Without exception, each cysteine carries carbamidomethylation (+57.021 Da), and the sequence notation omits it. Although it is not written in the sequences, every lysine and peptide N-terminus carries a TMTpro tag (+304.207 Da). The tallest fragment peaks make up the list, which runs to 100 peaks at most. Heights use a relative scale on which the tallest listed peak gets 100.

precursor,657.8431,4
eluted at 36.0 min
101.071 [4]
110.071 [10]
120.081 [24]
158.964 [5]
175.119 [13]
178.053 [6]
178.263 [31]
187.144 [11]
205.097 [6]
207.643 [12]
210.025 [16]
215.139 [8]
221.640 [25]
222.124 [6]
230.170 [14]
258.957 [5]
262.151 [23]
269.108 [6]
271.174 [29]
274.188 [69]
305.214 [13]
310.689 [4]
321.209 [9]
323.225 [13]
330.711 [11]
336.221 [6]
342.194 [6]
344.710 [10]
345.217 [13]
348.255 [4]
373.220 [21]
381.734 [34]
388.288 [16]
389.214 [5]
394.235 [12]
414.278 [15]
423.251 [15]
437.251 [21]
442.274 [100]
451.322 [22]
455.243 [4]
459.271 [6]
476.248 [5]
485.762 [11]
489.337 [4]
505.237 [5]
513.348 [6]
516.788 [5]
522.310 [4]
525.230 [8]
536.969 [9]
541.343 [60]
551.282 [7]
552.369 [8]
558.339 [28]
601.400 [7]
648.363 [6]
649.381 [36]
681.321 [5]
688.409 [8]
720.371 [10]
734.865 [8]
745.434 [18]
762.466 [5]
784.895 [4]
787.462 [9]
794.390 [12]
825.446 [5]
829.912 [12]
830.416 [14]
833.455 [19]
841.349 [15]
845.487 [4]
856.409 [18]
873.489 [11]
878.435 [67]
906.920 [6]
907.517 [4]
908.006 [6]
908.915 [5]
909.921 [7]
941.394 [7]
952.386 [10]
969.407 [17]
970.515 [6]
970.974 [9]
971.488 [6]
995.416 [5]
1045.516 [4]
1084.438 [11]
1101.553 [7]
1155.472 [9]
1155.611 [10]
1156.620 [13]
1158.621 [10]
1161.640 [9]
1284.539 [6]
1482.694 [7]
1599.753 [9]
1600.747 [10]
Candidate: HVFGQPAKADQCYEDVR
How sure: 99%
Chemical formula: C103[13C]14H180N28[15N]4O34S | Theoretical neutral mass: 2627.3412 Da | Matched intensity: 50% | Bonds covered: 15 of 16 | Source protein: Coronin-1A (Coro1a, O89053) | Position in protein: 13-29
Fragment matches: 101.071 (immonium Q), 110.071 (immonium H), 120.081 (immonium F), 175.119 (y1), 205.097 (FG internal), 221.640 (b1^2), 271.174 (b2^2), 274.188 (y2), 305.214 (intact tag), 344.710 (b3^2), 373.220 (b4^2), 389.214 (y3), 414.278 (a1), 437.251 (b5^2), 442.274 (b1), 513.348 (a2), 541.343 (b2), 601.400 (PAK internal), 681.321 (y5), 688.409 (b3), 745.434 (b4), 787.462 (PAKAD internal), 794.390 (y10^2), 829.912 (y11^2), 830.416 (y11^2+i), 841.349 (y6), 873.489 (b5), 878.435 (y12^2), 952.386 (y7-NH3), 969.407 (y7), 970.974 (y14^2), 1084.438 (y8), 1155.472 (y9)

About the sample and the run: Source organism: Mus musculus. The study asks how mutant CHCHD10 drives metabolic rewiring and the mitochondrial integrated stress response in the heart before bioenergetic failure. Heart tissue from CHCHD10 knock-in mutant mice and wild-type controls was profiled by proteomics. Conditions of this sample: material: heart. Protease for the digest: trypsin. Fragmentation by HCD; spectra measured on Orbitrap Fusion Lumos.